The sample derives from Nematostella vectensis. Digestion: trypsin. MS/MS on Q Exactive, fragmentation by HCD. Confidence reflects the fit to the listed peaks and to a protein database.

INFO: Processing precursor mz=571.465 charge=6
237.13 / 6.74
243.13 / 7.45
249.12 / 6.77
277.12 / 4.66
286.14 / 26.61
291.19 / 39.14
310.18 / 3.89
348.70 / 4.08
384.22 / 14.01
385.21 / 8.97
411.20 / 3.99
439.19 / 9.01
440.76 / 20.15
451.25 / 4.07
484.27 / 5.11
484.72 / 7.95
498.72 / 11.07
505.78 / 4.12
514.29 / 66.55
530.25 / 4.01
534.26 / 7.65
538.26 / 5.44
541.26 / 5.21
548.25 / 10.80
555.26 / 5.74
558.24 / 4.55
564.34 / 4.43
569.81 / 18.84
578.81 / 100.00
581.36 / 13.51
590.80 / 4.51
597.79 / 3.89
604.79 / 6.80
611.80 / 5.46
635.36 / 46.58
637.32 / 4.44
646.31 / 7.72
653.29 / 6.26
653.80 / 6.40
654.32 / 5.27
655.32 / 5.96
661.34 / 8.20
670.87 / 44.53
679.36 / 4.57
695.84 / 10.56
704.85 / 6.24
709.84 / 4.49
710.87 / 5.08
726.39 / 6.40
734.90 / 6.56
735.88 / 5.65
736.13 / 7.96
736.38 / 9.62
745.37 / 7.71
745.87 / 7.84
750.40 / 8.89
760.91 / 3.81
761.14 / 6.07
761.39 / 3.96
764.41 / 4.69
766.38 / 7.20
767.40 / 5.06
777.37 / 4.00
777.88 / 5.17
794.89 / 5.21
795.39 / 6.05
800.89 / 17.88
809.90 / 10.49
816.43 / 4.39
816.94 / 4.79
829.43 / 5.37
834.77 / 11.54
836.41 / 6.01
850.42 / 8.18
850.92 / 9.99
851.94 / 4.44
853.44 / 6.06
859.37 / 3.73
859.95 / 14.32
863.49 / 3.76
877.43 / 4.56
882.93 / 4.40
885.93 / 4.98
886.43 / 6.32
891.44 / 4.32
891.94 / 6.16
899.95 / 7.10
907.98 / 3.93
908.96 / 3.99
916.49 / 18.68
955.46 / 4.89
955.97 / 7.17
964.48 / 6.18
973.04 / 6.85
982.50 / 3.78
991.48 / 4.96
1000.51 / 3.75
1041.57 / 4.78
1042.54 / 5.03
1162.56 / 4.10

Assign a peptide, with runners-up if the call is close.
GVEVVSDVHPDHAHILSYQALEFLADLHRR
Chance of being right: 99%

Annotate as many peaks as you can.
237.13 is int VH, 243.13 is int LE, 249.12 is int EF-CO, 277.12 is int EF, 286.14 is b3+, 291.19 is y4++, 348.70 is y5++, 384.22 is y6++, 385.21 is b4+, 439.19 is int SDVH, 440.76 is y7++, 451.25 is y3-NH3+, 484.27 is b5+, 505.78 is y8-NH3++, 514.29 is y8++, 558.24 is int PDHAH, 564.34 is y4-NH3+, 569.81 is y9-H2O++, 578.81 is y9++, 581.36 is y4+, 635.36 is y10++, 670.87 is y11++, 679.36 is y5-NH3+, 726.39 is y12-NH3++, 734.90 is y12++, 750.40 is y6-NH3+, 767.40 is b8-H2O+, 816.43 is y13++, 834.77 is y21+++, 853.44 is b16++, 859.95 is y14++, 863.49 is y7-NH3+, 907.98 is y15-NH3++, 916.49 is y15++, 973.04 is y16++, 1041.57 is y17++

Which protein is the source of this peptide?
Malate synthase (NEMVEDRAFT_v1g160432, A7RM90), residues 8 to 37.